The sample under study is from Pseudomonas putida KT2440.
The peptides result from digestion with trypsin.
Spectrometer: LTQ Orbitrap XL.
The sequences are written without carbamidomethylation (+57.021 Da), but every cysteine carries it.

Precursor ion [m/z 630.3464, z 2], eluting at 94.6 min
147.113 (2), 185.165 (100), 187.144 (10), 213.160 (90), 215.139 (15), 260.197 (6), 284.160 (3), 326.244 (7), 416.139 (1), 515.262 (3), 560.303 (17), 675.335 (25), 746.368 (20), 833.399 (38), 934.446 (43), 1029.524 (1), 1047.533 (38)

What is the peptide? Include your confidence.
LVLTSADGQDIK (confidence 0.99)

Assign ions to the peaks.
147.113 -> y1, 185.165 -> a2, 187.144 -> internal LT-CO, 213.160 -> b2, 215.139 -> internal LT, 260.197 -> y2, 326.244 -> b3, 416.139 -> internal DGQD, 515.262 -> y10-H2O++, 560.303 -> y5, 675.335 -> y6, 746.368 -> y7, 833.399 -> y8, 934.446 -> y9, 1029.524 -> y10-H2O, 1047.533 -> y10

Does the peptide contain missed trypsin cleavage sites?
It has none.

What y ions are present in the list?
y1, y2, y5, y6, y7, y8, y9 and y10.